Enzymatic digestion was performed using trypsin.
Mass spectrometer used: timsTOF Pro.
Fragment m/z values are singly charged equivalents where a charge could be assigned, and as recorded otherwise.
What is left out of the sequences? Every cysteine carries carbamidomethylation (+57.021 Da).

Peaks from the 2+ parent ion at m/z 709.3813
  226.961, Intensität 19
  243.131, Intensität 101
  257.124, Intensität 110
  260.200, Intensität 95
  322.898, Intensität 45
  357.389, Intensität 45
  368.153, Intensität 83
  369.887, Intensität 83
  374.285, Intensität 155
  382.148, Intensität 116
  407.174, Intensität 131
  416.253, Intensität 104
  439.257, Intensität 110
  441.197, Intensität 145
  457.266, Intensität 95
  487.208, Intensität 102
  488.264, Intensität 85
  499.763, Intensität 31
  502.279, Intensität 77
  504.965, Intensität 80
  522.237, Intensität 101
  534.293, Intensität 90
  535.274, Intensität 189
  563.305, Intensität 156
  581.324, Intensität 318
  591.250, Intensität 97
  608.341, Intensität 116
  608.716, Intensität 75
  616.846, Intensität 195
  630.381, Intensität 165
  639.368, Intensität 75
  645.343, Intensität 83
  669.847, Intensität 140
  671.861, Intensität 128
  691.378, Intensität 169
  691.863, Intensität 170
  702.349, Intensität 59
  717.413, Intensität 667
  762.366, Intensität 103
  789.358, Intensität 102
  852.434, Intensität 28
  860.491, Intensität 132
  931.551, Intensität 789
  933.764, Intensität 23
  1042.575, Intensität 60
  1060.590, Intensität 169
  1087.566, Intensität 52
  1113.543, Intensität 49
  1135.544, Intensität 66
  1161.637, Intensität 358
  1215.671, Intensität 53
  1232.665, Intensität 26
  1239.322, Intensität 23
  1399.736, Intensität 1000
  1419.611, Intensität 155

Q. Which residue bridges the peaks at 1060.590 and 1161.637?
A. Measured gap 101.047 versus residue mass 101.048: a match to threonine (T).

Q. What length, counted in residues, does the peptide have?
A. Number of residues: 12.

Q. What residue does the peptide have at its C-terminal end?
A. The residue is lysine (K).

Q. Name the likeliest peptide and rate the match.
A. GQATEK(+86.04)SQELLK
Match confidence: 0.90

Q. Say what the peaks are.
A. {"y(7)": 931.551, "y(6)": 717.413, "y(9)": 1161.637, "y(9)++": 581.324, "y(10)++": 616.846, "y(8)": 1060.590, "y(5)": 630.381, "y(11)-H2O++": 671.861, "b(3)": 257.124, "b(5)": 487.208, "y(2)": 260.200, "y(7)-H2O++": 457.266, "y(8)-H2O": 1042.575, "y(10)-NH3": 1215.671, "y(10)": 1232.665}

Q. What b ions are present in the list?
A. b3 and b5.

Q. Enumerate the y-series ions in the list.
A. y2, y5, y6, y7, y8, y9 and y10.

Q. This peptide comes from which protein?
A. Alanine--tRNA ligase, mitochondrial (Aars2, Q14CH7), residues 860 to 871.

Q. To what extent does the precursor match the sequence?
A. Taking 709.3803 as the calculated m/z, the error equals +1.4 ppm.